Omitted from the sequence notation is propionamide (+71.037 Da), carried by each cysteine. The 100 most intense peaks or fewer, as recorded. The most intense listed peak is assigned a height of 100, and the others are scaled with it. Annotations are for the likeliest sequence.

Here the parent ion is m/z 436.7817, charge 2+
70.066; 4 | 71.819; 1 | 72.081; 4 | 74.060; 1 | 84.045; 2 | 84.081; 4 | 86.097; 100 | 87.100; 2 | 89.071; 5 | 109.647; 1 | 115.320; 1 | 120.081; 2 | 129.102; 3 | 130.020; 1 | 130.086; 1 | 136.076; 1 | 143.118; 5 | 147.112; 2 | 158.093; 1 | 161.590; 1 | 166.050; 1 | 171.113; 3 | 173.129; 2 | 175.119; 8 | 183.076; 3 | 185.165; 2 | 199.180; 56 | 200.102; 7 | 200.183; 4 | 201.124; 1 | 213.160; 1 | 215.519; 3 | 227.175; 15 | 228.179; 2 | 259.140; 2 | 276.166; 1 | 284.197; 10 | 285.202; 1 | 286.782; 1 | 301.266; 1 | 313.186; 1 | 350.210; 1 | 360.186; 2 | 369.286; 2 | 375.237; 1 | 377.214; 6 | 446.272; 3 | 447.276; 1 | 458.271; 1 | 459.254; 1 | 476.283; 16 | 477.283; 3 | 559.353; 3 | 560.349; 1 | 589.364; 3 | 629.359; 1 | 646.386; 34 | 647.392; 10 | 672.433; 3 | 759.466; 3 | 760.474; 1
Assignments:
72.08 → imm(V)
74.06 → imm(T)
86.10 → imm(L/I)
87.10 → imm(L/I) M+1
143.12 → internal-LG-CO
158.09 → y(1)-NH3
171.11 → internal-LG
173.13 → internal-VT-CO
175.12 → y(1)
185.17 → internal-IV-CO
199.18 → a(2)
200.18 → a(2) M+1
201.12 → internal-VT
213.16 → internal-IV
227.18 → b(2)
228.18 → b(2) M+1
259.14 → y(2)-NH3
276.17 → y(2)
284.20 → b(3)
285.20 → b(3) M+1
360.19 → y(3)-NH3
377.21 → y(3)
458.27 → y(4)-H2O
459.25 → y(4)-NH3
476.28 → y(4)
477.28 → y(4) M+1
589.36 → y(5)
629.36 → y(6)-NH3
646.39 → y(6)
647.39 → y(6) M+1
759.47 → y(7)
760.47 → y(7) M+1
Leading candidate: LLGIVTTR, 0.99
Theoretical neutral mass: 871.5491 Da
Precursor mass error: -0.3 ppm
Matched intensity: 83%
Bonds covered: 7 of 7
Precursor neutral mass: 871.549 Da

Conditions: The study isolates and characterises a virophage (PgVV-14T) that co-infects the alga Phaeocystis globosa together with the giant virus PgV-14T. Proteomics was done on purified viral particles, a virophage-only lysate, and infected versus control cells at early, middle and late infection (4, 6 and 8 h). Conditions of this sample: method: Q Exactive HF. The proteins underwent trypsin digestion. The technique used to fragment the peptides was HCD.